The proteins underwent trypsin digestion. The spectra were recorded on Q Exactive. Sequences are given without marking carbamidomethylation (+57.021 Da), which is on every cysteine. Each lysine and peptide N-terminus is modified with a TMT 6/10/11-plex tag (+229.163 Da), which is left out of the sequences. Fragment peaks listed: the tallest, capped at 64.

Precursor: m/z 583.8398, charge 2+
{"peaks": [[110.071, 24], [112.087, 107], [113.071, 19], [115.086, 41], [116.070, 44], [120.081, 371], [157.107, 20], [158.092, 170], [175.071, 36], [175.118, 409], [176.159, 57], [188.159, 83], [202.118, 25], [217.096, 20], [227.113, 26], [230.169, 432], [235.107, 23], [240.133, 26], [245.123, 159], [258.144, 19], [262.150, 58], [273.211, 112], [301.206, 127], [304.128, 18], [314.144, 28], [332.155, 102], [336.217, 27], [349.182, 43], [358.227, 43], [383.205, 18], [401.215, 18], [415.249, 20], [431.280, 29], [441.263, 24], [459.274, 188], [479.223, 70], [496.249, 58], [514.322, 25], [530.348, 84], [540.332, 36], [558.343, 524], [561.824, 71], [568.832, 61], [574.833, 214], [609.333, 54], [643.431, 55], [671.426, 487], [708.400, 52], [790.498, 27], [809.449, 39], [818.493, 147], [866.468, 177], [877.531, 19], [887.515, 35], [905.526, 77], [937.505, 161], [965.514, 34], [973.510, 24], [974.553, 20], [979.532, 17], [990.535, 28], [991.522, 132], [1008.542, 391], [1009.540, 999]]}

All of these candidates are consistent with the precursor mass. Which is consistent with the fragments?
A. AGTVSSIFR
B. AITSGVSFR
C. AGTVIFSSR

The peptide is AGTVIFSSR (C).

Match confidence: 99%
Assignments: b4 = 558.343 | b5 = 671.426 | tag ion = 230.169 | y1 = 175.118 | imm. F = 120.081 | precursor-18^2+ = 574.833 | b3 = 459.274 | y8 = 866.468 | y1-17 = 158.092 | y2-17 = 245.123 | b6 = 818.493 | b1 = 301.206 | a1 = 273.211 | imm. R-17 = 112.087 | y3-17 = 332.155 | a4 = 530.348 | b7 = 905.526 | y4-17 = 479.223 | y2 = 262.150 | y4 = 496.249 | a5 = 643.431 | y5 = 609.333 | y6 = 708.400 | y3 = 349.182 | b2 = 358.227 | y7 = 809.449 | SS internal = 175.071 | b4-18 = 540.332 | b7-18 = 887.515 | a3 = 431.280 | a6 = 790.498 | GTV-18 internal = 240.133 | b3-18 = 441.263 | FS internal = 235.107 | FS-18 internal = 217.096 | y1-18 = 157.107 | b8-18 = 974.553 | GTV internal = 258.144 | a7 = 877.531